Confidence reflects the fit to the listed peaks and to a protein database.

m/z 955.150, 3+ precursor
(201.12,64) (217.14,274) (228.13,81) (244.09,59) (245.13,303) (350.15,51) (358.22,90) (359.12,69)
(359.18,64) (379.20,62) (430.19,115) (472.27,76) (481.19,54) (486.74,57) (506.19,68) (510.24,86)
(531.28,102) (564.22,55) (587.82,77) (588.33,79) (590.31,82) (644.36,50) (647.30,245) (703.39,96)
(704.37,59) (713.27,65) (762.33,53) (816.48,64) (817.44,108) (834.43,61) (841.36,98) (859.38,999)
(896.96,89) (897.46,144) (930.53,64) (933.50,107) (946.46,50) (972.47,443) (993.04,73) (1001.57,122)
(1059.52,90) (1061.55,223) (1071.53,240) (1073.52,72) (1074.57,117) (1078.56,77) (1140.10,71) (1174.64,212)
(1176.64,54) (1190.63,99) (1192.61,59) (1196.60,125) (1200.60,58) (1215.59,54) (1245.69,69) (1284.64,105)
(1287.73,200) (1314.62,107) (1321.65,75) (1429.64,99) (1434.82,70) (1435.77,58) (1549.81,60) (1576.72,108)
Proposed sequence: LMLNPQHVQLLFDNEVLPDHMTMK
Estimated probability: 99%
Mods: none | Calculated monoisotopic mass: 2862.4231 Da | Share of listed intensity explained: 77% | Protein match: Polycomb group RING finger protein 1 (PCGF1, Q9BSM1) | Residues: 211-234 | Organism: Homo sapiens
Ion assignments:
(201.12,64)(?) (217.14,274)(a2) (228.13,81)(int LN) (244.09,59)(int NE) (245.13,303)(b2) (350.15,51)(int PDH) (358.22,90)(b3) (359.12,69)(int DNE)
(359.18,64)(int MLN) (379.20,62)(y3) (430.19,115)(y7^2) (472.27,76)(b4) (481.19,54)(int PDHM) (486.74,57)(y8^2) (506.19,68)(int FDNE) (510.24,86)(y4)
(531.28,102)(b9^2) (564.22,55)(?) (587.82,77)(b10^2) (588.33,79)(b10^2+i) (590.31,82)(int PQHVQ) (644.36,50)(b11^2) (647.30,245)(y5) (703.39,96)(int PQHVQL)
(704.37,59)(?) (713.27,65)(int PDHMTM) (762.33,53)(y6) (816.48,64)(?) (817.44,108)(?) (834.43,61)(b7) (841.36,98)(y7-H2O) (859.38,999)(y7)
(896.96,89)(b15^2) (897.46,144)(b15^2+i) (930.53,64)(?) (933.50,107)(b8) (946.46,50)(?) (972.47,443)(y8) (993.04,73)(?) (1001.57,122)(?)
(1059.52,90)(?) (1061.55,223)(b9) (1071.53,240)(y9) (1073.52,72)(?) (1074.57,117)(?) (1078.56,77)(?) (1140.10,71)(?) (1174.64,212)(b10)
(1176.64,54)(?) (1190.63,99)(?) (1192.61,59)(?) (1196.60,125)(y20^2) (1200.60,58)(?) (1215.59,54)(?) (1245.69,69)(?) (1284.64,105)(b22-H2O^2)
(1287.73,200)(b11) (1314.62,107)(y11) (1321.65,75)(?) (1429.64,99)(y12) (1434.82,70)(?) (1435.77,58)(?) (1549.81,60)(b13) (1576.72,108)(y13)

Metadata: Species sampled: Homo sapiens. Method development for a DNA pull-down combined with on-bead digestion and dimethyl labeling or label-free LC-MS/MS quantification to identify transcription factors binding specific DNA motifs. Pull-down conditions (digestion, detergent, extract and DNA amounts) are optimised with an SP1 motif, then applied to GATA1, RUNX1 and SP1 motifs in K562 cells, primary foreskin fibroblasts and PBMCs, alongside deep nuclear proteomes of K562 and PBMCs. The sample: treatment: SP1 motif DNA; method: label-free. The proteins were cleaved with trypsin. Fragmentation used: HCD.